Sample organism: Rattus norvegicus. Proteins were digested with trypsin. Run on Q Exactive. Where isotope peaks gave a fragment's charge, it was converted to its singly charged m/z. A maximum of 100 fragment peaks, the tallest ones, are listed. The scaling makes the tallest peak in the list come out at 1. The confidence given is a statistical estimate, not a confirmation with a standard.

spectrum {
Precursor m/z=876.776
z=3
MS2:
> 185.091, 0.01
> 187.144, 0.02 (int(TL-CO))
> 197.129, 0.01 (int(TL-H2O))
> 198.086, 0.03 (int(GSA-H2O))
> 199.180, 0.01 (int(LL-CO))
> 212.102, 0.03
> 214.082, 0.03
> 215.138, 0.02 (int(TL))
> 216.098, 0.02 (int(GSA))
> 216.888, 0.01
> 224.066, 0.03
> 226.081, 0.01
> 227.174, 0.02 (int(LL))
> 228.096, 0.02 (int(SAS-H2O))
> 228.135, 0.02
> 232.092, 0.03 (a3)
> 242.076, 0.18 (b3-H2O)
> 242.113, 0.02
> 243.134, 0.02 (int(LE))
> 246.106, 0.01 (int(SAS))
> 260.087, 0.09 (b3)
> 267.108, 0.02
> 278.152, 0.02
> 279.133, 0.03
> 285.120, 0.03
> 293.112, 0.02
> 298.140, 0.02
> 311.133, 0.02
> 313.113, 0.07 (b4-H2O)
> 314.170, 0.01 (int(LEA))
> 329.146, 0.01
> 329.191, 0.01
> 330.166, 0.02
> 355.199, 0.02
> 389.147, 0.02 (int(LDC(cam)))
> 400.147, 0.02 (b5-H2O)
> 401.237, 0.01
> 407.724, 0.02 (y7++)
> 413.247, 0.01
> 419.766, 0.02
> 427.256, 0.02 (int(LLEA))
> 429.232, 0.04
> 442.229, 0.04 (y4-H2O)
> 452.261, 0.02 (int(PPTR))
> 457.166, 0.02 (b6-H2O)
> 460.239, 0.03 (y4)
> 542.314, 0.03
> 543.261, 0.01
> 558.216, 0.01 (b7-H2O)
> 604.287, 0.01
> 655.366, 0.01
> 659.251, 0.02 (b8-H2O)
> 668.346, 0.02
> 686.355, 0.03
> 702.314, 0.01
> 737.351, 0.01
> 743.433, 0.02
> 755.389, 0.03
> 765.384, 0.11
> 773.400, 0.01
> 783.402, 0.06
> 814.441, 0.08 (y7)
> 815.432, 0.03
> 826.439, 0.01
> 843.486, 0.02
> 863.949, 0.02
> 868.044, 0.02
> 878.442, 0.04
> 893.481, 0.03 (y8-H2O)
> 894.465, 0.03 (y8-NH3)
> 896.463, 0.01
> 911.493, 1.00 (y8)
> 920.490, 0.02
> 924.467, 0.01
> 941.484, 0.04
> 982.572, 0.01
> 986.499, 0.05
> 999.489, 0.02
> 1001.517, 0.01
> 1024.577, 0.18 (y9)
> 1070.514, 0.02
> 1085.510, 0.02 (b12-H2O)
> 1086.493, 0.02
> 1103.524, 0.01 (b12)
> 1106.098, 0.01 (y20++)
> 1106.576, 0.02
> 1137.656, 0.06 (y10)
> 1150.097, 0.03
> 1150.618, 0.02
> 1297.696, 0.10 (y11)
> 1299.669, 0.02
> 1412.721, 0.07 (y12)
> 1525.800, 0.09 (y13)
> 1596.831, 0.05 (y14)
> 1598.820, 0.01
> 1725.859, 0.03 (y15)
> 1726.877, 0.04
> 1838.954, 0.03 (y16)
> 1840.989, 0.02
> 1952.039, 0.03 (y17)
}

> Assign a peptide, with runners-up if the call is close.
DGSASGTTLLEALDC(cam)ILPPTRPTDK
P(correct): 99%